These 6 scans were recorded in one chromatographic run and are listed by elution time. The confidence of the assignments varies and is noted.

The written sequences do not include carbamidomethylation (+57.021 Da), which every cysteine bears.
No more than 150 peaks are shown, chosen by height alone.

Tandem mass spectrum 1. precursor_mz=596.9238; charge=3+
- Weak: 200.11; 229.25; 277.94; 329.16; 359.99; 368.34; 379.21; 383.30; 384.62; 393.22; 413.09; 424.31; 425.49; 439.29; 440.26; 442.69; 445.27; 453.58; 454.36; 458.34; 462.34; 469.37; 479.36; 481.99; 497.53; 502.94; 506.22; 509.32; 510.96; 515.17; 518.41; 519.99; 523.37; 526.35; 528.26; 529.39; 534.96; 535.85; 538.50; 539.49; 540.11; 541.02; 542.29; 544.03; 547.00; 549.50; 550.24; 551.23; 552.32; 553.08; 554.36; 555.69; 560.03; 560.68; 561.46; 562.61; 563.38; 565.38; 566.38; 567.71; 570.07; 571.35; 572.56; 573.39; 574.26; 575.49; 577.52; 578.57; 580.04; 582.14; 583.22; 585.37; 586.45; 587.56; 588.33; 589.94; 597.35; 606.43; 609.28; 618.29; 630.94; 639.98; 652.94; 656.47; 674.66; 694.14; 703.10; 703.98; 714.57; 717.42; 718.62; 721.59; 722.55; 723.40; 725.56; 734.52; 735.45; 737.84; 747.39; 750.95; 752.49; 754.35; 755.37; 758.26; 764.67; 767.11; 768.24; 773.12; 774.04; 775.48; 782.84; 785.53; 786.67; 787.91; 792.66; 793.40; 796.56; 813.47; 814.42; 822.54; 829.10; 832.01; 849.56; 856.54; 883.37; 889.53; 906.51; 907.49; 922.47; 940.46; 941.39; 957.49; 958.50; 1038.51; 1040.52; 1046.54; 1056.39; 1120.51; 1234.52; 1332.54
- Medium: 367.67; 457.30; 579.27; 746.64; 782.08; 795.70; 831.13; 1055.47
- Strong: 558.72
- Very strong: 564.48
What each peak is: 457.30: y4; 571.35: y5; 734.52: y6; 367.67: y6++; 575.49: y10++; 639.98: y11++; 831.13: y15++; 754.35: b7; 1055.47: b10; 703.10: y13-H3PO4++; 746.64: y14-H3PO4++; 782.08: y15-H3PO4++; 957.49: b10-H3PO4; 773.12: b15-H3PO4++; 564.48: precursor-H3PO4+++; 458.34: y4 isotope; 735.45: y6 isotope; 958.50: b10-H3PO4 isotope; 1056.39: b10 isotope
Candidate peptides:
* KASGS[+79.9663]ENEGDYNPGRK [60%]
* KAS[+79.9663]GSENEGDYNPGRK [35%]
Protein's organism: Homo sapiens

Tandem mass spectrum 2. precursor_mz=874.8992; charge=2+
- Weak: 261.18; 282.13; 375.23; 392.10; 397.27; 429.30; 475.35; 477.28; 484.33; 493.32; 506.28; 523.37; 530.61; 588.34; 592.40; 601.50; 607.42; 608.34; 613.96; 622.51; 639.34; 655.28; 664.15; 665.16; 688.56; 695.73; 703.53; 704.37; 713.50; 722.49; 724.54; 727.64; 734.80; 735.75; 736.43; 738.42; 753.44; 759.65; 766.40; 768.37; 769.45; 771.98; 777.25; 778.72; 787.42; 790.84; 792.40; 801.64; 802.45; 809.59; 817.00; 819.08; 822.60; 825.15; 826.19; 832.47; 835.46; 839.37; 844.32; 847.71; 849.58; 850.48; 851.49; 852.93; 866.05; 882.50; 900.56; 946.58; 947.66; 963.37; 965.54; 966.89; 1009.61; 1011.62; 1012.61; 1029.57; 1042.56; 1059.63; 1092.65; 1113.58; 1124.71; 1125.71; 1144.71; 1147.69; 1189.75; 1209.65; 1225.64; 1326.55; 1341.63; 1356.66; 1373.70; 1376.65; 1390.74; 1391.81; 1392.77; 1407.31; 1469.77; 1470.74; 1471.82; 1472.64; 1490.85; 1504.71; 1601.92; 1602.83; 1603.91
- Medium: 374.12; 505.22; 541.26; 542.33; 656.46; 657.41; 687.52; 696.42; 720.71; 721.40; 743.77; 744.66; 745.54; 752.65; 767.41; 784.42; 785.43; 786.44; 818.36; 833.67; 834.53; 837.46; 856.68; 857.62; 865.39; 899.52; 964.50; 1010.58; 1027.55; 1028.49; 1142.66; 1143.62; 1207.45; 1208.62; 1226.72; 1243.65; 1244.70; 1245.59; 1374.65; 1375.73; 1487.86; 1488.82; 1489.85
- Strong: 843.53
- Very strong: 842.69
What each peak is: 484.33: y4; 541.26: y5; 656.46: y6; 784.42: y7; 899.52: y8; 1027.55: y9; 1142.66: y10; 1243.65: y11; 1374.65: y12; 744.66: y13++; 261.18: b2; 505.22: b4; 721.40: b6; 849.58: b7; 964.50: b8; 1207.45: b10; 1488.82: b13; 523.37: y5-H2O; 639.34: y6-NH3; 766.40: y7-H2O; 767.41: y7-NH3; 882.50: y8-NH3; 1009.61: y9-H2O; 1010.58: y9-NH3; 1225.64: y11-H2O; 588.34: b5-H2O; 832.47: b7-NH3; 477.28: a4; 865.39: precursor-H2O++; 506.28: b4 isotope; 542.33: y5 isotope; 657.41: y6 isotope; 722.49: b6 isotope; 768.37: y7-NH3 isotope; 785.43: y7 isotope; 900.56: y8 isotope; 965.54: b8 isotope; 1011.62: y9-NH3 isotope; 1028.49: y9 isotope; 1143.62: y10 isotope; 1208.62: b10 isotope; 1375.73: y12 isotope
Candidate peptides:
* IM[+15.9949]IMTDQDQDGSHIK picked at isotope +1 [80%]
* IM[+15.9949]IMTDQ[+0.9840]DQDGSHIK [5%]
* something else [15%]

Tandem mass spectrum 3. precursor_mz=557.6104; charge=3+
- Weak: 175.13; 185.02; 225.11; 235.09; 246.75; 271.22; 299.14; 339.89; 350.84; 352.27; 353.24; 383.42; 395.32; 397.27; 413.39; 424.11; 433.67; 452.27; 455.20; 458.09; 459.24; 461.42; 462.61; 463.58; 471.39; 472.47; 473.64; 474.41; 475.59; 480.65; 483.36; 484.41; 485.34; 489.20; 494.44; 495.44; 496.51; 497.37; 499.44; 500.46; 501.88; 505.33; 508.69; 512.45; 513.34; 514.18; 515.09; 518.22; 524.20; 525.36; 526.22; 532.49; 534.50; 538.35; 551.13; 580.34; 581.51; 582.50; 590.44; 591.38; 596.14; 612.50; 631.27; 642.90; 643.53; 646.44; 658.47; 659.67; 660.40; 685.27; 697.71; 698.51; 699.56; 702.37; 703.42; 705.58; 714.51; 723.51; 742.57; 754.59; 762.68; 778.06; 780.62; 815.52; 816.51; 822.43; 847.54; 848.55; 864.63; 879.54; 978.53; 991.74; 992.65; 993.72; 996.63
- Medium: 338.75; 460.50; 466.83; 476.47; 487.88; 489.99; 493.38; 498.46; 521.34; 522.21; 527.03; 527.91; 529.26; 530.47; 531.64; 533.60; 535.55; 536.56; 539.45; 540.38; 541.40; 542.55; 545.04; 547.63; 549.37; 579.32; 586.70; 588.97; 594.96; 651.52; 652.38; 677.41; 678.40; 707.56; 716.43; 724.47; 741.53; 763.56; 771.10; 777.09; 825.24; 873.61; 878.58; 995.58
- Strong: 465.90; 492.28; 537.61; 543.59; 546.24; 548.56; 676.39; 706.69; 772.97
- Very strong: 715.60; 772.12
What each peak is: 175.13: y1; 492.28: y4; 579.32: y5; 676.39: y6; 338.75: y6++; 530.47: y9++; 594.96: y10++; 651.52: y11++; 715.60: y12++; 772.12: y13++; 483.36: b4; 995.58: b8; 498.46: b8++; 493.38: y4 isotope; 580.34: y5 isotope; 677.41: y6 isotope; 996.63: b8 isotope
Candidate peptides:
* KLQLEETMPSPYGR, carrying a sodium ion in place of a proton (+21.982 Da) at an undetermined site [90%]
Protein's organism: Homo sapiens

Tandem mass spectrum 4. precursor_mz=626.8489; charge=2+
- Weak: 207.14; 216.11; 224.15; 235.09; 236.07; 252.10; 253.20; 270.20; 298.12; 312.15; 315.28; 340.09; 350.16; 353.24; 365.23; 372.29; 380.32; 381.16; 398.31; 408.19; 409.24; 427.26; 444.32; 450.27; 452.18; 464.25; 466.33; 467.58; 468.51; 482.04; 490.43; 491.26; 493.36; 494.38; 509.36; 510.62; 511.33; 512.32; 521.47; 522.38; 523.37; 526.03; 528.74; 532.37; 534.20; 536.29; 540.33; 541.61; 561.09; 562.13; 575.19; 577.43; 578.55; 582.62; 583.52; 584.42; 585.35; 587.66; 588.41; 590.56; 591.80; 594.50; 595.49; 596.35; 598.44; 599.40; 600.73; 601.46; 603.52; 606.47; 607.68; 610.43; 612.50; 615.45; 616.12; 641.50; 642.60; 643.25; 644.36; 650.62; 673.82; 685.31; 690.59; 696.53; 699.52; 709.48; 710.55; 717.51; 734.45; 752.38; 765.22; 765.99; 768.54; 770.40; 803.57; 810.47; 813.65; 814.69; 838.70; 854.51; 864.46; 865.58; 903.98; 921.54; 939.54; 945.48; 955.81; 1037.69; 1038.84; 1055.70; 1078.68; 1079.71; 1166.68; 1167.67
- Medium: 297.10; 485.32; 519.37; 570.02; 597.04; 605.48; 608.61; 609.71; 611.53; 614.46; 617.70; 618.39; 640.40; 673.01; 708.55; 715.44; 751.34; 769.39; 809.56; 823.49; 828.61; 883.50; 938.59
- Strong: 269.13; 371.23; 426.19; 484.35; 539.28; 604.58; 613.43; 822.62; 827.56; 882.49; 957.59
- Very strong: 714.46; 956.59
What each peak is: 371.23: y3; 484.35: y4; 613.43: y5; 714.46: y6; 827.56: y7; 956.59: y8; 1055.70: y9; 570.02: y10++; 297.10: b3; 426.19: b4; 539.28: b5; 640.40: b6; 769.39: b7; 882.49: b8; 596.35: y5-NH3; 809.56: y7-H2O; 938.59: y8-H2O; 1037.69: y9-H2O; 409.24: b4-NH3; 751.34: b7-H2O; 864.46: b8-H2O; 269.13: a3; 511.33: a5; 617.70: precursor-H2O++; 372.29: y3 isotope; 427.26: b4 isotope; 485.32: y4 isotope; 540.33: b5 isotope; 614.46: y5 isotope; 641.50: b6 isotope; 715.44: y6 isotope; 770.40: b7 isotope; 828.61: y7 isotope; 883.50: b8 isotope; 957.59: y8 isotope; 1038.84: y9-H2O isotope
Candidate peptides:
* NT[-18.0106]VEITELPVR [70%]
* NTVE[-18.0106]ITELPVR [15%]
* something else [15%]
Protein's organism: Homo sapiens

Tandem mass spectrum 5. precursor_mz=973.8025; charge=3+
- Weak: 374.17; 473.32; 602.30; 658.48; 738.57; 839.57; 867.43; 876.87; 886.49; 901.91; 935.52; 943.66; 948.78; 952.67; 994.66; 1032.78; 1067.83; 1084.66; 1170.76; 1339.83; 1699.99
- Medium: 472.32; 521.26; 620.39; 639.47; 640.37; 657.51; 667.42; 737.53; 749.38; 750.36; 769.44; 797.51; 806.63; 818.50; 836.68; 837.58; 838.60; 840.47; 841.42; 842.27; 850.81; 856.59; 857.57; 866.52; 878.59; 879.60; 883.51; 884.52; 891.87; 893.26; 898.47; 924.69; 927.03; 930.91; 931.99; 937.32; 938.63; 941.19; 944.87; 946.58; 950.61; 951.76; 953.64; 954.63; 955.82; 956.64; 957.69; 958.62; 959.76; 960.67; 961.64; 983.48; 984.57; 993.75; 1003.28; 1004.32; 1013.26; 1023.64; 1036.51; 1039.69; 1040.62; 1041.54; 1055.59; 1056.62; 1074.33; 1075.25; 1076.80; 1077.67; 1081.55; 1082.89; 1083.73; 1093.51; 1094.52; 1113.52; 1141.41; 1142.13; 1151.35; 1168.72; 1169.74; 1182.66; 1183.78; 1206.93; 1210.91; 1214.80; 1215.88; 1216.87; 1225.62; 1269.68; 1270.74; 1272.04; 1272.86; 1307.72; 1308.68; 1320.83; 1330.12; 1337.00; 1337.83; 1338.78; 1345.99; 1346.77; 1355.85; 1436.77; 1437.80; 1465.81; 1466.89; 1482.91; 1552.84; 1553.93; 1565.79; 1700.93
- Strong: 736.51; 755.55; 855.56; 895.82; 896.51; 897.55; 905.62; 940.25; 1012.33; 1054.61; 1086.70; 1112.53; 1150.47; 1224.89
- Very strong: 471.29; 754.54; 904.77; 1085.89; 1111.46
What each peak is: 374.17: y3; 471.29: y4; 657.51: y6; 754.54: y7; 855.56: y8; 1039.69: y10; 1168.72: y11; 1482.91: y15; 806.63: y16++; 904.77: y18++; 940.25: y19++; 1012.33: y21++; 1085.89: y22++; 1150.47: y23++; 1214.80: y24++; 1345.99: y26++; 620.39: b5; 749.38: b6; 896.51: b7; 983.48: b8; 1040.62: b9; 1111.46: b10; 1307.72: b12; 1436.77: b13; 1082.89: b21++; 1224.89: b24++; 639.47: y6-H2O; 736.51: y7-H2O; 837.58: y8-H2O; 950.61: y9-H2O; 602.30: b5-H2O; 1093.51: b10-H2O; 472.32: y4 isotope; 640.37: y6-H2O isotope; 658.48: y6 isotope; 737.53: y7-H2O isotope; 750.36: b6 isotope; 755.55: y7 isotope; 856.59: y8 isotope; 951.76: y9-H2O isotope; 1041.54: b9 isotope; 1094.52: b10-H2O isotope; 1112.53: b10 isotope; 1169.74: y11 isotope; 1308.68: b12 isotope; 1437.80: b13 isotope
Candidate peptides:
* VEFDEEFSGAPVEGAGEEALTPSVPINK picked at isotope +1 [25%]
* something else [75%]

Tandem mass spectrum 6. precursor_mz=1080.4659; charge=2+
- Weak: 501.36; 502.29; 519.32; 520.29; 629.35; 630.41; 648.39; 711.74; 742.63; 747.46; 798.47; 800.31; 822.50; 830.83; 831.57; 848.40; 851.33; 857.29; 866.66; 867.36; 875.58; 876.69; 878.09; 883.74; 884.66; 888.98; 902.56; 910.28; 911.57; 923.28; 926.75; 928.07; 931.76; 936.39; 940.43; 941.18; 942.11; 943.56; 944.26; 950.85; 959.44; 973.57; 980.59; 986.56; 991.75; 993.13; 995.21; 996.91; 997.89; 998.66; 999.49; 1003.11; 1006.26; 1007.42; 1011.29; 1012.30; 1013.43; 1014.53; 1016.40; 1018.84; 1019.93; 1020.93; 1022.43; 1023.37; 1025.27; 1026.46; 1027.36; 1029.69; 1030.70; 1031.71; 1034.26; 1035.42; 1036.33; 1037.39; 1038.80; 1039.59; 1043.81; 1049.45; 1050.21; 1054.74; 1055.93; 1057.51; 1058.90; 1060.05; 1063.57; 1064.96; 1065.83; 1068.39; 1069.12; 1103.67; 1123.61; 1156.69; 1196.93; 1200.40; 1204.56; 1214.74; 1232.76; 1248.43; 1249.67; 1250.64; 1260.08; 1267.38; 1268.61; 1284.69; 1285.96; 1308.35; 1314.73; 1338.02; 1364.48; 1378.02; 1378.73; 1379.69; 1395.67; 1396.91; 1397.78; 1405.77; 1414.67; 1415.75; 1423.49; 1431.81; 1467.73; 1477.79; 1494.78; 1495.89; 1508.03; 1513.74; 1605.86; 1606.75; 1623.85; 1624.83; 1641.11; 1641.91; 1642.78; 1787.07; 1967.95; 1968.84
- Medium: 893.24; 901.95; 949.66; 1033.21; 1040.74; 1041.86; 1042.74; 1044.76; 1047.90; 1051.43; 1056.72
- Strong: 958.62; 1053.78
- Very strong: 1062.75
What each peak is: 519.32: y4; 648.39: y5; 747.46: y6; 875.58: y7; 830.83: y13++; 866.66: y14++; 901.95: y15++; 958.62: y16++; 501.36: y4-H2O; 1642.78: y13-H2O; 949.66: y16-H2O++; 1395.67: b12-H2O; 1623.85: b14-H2O; 502.29: y4-H2O isotope; 520.29: y4 isotope; 876.69: y7 isotope; 1624.83: b14-H2O isotope
Candidate peptides:
* EDLAAFVEELDKVESQER, carrying an iron(III) ion in place of three protons (+52.911 Da) at an undetermined site [90%]
Protein's organism: Homo sapiens

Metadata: Sample species: Homo sapiens. The study asks how ERK1 and ERK2 regulate TOP2B during immediate early gene transcription. Recombinant deubiquitinated human TOP2B purified from HEK293 cells was phosphorylated in vitro by ERK1 or ERK2 forms, or given kinase storage buffer only, and the TOP2B gel band was analysed to map phosphorylation sites. Sample details: strain: HEK293 (protein source); material: recombinant deubiquitinated TOP2B protein, gel band; method: nano C18 LC-MS/MS, LTQ-Orbitrap Velos Pro, CID top-10. Proteins were subjected to digestion with trypsin. Ions fragmented via CID. The fragment scans are low resolution (about ±0.5 m/z).